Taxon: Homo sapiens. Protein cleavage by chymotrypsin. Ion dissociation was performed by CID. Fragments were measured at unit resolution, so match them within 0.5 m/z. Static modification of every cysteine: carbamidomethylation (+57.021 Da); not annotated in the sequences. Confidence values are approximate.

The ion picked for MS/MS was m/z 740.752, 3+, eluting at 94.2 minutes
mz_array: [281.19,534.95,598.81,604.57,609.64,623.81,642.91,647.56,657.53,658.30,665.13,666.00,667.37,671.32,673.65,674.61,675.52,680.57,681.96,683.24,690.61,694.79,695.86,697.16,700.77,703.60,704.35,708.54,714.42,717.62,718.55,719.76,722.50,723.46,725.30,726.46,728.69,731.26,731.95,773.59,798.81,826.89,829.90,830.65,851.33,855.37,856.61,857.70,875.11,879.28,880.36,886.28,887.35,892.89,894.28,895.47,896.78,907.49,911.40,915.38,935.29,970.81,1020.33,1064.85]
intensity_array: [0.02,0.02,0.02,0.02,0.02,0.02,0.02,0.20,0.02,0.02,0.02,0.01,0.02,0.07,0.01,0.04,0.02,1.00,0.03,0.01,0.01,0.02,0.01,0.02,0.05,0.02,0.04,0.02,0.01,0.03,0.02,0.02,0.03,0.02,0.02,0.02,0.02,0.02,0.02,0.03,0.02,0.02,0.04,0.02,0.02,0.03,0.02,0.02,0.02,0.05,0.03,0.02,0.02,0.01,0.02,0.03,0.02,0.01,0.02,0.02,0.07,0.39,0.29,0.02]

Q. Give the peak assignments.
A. b6 726.46; b9 2+ +VKD 534.95; b13 2+ 773.59; b14 2+ +L 829.90; b17 2+ +PLA 970.81; b17 3+ 647.56; b18 2+ +V 1020.33; b18 3+ 680.57

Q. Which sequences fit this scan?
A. LDIVREVKDKHPDLPLAVY (almost certain, 99%)

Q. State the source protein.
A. Delta-aminolevulinic acid dehydratase (ALAD, P13716), residues 258 to 276.

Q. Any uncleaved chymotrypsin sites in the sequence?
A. Missed cleavages: 2; C-terminal to L1 and L16.